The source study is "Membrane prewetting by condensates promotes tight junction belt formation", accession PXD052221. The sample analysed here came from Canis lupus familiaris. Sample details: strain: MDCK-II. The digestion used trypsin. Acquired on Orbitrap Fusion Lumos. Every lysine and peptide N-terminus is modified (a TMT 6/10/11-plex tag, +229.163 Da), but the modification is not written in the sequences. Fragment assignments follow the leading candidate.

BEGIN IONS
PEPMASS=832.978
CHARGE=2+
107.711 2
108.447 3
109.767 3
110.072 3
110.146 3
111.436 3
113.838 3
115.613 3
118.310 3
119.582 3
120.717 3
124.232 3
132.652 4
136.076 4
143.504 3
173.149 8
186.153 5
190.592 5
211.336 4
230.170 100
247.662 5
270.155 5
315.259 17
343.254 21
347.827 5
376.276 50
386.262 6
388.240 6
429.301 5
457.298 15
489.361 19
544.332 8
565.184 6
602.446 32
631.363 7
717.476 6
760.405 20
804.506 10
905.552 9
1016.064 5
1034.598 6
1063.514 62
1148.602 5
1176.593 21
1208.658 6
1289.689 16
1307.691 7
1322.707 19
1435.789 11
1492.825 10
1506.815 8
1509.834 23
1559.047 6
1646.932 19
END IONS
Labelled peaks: {"376.276": "y(1) +K", "489.361": "y(2) +L", "602.446": "y(3) +L", "717.476": "y(4) +D", "804.506": "y(5) +S", "905.552": "y(6) +T", "1034.598": "y(7) +E", "1208.658": "y(9) +SS", "1322.707": "y(10) +N", "343.254": "b(1) +L", "457.298": "b(2) +N", "544.332": "b(3) +S", "631.363": "b(4) +S", "760.405": "b(5) +E", "1063.514": "b(8) +TSD", "1176.593": "b(9) +L", "1289.689": "b(10) +L", "315.259": "a(1)", "429.301": "a(2)", "1148.602": "a(9)", "230.170": "intact tag"}
Best hit: LNSSETSDLLK (confidence 99%)
Mods: only the fixed ones | Molecular formula: C66[13C]8H127N15[15N]2O25 | Calculated monoisotopic mass: 1663.9398 Da | Explained intensity: 71% | Bonds covered: 10 of 10 | Order taken from the database: none